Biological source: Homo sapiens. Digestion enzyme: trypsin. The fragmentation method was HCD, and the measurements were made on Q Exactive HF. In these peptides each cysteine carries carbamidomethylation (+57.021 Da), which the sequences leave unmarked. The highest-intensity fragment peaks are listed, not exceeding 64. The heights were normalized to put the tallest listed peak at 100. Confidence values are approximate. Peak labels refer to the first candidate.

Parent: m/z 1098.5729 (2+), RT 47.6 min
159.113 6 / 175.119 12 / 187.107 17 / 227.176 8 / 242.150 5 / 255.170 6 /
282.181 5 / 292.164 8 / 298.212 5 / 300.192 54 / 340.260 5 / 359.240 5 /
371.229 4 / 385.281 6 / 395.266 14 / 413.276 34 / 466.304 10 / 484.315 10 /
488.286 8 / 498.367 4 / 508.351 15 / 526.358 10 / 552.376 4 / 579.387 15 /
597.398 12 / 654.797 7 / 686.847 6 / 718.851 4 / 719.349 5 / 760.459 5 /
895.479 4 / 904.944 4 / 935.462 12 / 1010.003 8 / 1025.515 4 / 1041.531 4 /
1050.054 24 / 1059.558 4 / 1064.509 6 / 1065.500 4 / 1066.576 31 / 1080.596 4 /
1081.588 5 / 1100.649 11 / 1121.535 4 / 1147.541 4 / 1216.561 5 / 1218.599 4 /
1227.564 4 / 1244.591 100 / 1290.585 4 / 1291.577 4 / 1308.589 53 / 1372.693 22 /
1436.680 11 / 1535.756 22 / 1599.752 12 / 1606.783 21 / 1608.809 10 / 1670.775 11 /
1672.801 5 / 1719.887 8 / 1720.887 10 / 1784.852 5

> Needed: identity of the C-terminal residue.
R, that is, arginine.

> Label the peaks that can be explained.
a2 = 159.11; y1 = 175.12; b2 = 187.11; int(LL) = 227.18; b3-H2O = 282.18; int(YK) = 292.16; int(LLA) = 298.21; b3 = 300.19; int(LLL) = 340.26; y3 = 359.24; a4 = 385.28; b4-H2O = 395.27; b4 = 413.28; y4 = 488.29; a5 = 498.37; b5-H2O = 508.35; b5 = 526.36; b6-H2O = 579.39; b6 = 597.40; y11 2+ = 654.80; y12-CH4SO 2+ = 686.85; y12 2+ = 718.85; y12 2+ isotope = 719.35; b7 = 760.46; y8 = 935.46; y9 = 1064.51; p-CH4SO 2+ = 1066.58; y10-CH4SO = 1147.54; y11-CH4SO = 1244.59; y11-H2O = 1290.59; y11-NH3 = 1291.58; y11 = 1308.59; y12-CH4SO = 1372.69; y12 = 1436.68; y13-CH4SO = 1535.76; y13 = 1599.75; y14-CH4SO = 1606.78; y14 = 1670.78

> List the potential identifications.
1. SVLLLAYKPM(+15.99)EGNFEEIAR	99%

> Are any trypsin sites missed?
Zero.

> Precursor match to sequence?
Referenced to the computed m/z of 1098.5721, the error is +0.7 ppm.